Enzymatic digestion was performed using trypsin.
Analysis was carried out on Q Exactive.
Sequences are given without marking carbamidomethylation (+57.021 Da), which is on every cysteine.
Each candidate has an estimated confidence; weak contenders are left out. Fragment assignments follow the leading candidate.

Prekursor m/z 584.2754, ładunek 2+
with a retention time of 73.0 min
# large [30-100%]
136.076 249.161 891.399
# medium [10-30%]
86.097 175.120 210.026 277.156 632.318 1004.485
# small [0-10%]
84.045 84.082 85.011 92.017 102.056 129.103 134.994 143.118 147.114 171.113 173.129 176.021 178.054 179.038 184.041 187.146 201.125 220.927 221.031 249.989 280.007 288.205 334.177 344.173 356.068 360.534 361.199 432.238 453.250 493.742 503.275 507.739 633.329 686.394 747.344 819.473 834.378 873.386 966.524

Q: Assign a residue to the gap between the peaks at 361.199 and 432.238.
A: Between the peaks lies a gap of 71.039, matching alanine (A), for which the residue mass is 71.037.

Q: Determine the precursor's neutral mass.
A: The neutral mass is 1166.536 Da, from (m/z − 1.00728) × 2.

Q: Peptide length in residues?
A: Number of residues: 10.

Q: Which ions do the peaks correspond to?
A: y1 = 175.120; y2 = 361.199; y3 = 432.238; y4 = 503.275; y5 = 632.318; y6 = 747.344; y7 = 834.378; y8 = 891.399; y9 = 1004.485; b2 = 277.156; b3 = 334.177; y2-NH3 = 344.173; y8-H2O = 873.386; y9-H2O++ = 493.742; a2 = 249.161; int(LG-CO) = 143.118; int(LG) = 171.113; Imm-E-H2O = 84.045; Imm-L/I = 86.097; Imm-E = 102.056; Imm-Y = 136.076

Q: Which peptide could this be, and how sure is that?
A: {"YLGSDEAAWR": "secure"}

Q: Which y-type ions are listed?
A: y1, y2, y3, y4, y5, y6, y7, y8 and y9.

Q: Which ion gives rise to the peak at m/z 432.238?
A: m/z 432.238 is identified as y3, representing the last 3 residues (AWR), charge 1+.

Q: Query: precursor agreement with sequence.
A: The calculated m/z equals 584.2751; accordingly, the error equals +0.5 ppm.